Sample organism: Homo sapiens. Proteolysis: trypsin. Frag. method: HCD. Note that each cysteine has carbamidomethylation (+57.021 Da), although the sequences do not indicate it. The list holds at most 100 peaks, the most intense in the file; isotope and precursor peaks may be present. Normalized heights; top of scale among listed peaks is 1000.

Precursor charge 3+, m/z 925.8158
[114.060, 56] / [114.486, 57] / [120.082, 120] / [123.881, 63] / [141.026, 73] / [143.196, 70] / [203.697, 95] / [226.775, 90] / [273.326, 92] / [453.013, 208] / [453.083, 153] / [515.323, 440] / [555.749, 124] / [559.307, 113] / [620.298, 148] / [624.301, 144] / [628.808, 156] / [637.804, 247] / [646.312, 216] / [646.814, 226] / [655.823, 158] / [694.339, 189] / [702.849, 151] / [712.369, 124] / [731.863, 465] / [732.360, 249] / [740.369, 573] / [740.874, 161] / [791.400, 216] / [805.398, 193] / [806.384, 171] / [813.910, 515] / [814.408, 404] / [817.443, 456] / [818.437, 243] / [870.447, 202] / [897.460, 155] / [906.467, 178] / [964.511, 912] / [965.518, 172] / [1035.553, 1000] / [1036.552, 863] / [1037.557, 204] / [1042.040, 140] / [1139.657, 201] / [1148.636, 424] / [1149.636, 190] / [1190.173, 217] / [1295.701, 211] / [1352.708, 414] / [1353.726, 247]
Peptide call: QLHYVGHSQGTTIGFIAFSTNPSLAK selected as M+1
How sure: 0.90
Also possible: none
Theoretical neutral mass: 2773.4188 Da
Explained intensity: 69%
Bonds covered: 7 of 25
Protein: Gastric triacylglycerol lipase (LIPF, P07098)
Position in protein: 165-190
Taxon: Homo sapiens
Residues whose order the peaks leave open: Q1-I13, S19-N21, P22-K26
Ions assigned: 1035.553 is y10, 964.511 is y9, 1036.552 is y10 isotope, 740.369 is b14++, 813.910 is b15++, 731.863 is b14-NH3++, 817.443 is y8, 515.323 is y5, 1148.636 is y11, 1352.708 is y13, 814.408 is b15++ isotope, 732.360 is b14-NH3++ isotope, 646.814 is b12-NH3++, 646.312 is b12-H2O++, 1295.701 is y12, 1037.557 is y10 2nd isotope, 870.447 is b16++, 805.398 is b15-NH3++, 1149.636 is y11 isotope, 965.518 is y9 isotope, 740.874 is b14++ isotope, 897.460 is b17-NH3++, 702.849 is b13-H2O++, 120.082 is Imm-F